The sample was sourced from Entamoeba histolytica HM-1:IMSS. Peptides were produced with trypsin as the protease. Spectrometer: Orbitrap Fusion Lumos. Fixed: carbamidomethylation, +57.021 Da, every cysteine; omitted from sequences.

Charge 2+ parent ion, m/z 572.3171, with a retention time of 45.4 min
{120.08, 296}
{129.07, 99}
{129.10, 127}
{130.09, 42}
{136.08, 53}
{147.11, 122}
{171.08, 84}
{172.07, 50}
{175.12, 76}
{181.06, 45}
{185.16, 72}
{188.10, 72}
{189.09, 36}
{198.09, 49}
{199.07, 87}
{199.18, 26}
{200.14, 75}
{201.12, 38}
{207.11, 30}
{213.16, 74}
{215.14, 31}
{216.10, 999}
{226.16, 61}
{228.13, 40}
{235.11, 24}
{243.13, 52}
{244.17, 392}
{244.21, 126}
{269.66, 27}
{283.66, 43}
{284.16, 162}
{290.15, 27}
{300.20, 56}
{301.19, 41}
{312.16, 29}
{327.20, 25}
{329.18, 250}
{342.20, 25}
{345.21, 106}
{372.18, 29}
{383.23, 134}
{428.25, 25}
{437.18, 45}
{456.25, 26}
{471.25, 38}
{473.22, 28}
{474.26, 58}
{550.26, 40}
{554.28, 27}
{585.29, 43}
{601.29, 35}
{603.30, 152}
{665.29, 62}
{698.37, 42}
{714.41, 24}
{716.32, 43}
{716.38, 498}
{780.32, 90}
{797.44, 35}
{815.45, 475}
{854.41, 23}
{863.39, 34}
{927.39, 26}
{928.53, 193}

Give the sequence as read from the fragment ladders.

With a charge of 2+, the precursor at m/z 572.3171 amounts to 1142.620 Da as a neutral molecule.

Starting from water plus a proton (19.018), the y series reads from the C-terminus:
y1 147.11: +128.09 = K
y2 244.17: +97.06 = P
y3 345.21: +101.04 = T
y4 474.26: +129.05 = E
y5 603.30: +129.04 = E
y6 716.38: +113.08 = L/I
y7 815.45: +99.07 = V
y8 928.53: +113.08 = L/I
Whole peptide (MH+) minus the last y ion: 215.10 = perhaps N + T, or Q + S (order unknown)

Series: b; read from: N-terminus; start: a proton (1.007):
b2 216.10: +215.09 = perhaps N + T, or Q + S (order unknown)
b3 329.18: +113.08 = L/I
b4 428.25: +99.07 = V

These steps get as far as [215.09]LVLEETPK, leaving the gaps open. L = Leu or Ile.

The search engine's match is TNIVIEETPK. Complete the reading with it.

Gap 215.09 -> TN (215.091)
Peptide mass: 1142.618 Da (calculated).

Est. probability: 0.99
Peaks accounted for: b2 at 216.10, y6 at 716.38, y7 at 815.45, y2 at 244.17, b3 at 329.18, y8 at 928.53, y5 at 603.30, y1-H2O at 129.10, y1 at 147.11, y3 at 345.21, b2-NH3 at 199.07, NI-CO internal at 200.14, IV internal at 213.16, IV-CO internal at 185.16, a2 at 188.10, y2-H2O at 226.16, y4 at 474.26, IE internal at 243.13, b2-H2O at 198.09, y5-H2O at 585.29, y1-NH3 at 130.09, y6-H2O at 698.37, a3 at 301.19, NI internal at 228.13, VIEE internal at 471.25, y7-H2O at 797.44, IE-CO internal at 215.14, IEE internal at 372.18, b3-NH3 at 312.16, IEET internal at 473.22, y4-H2O at 456.25, b4 at 428.25, VIE internal at 342.20, y3-H2O at 327.20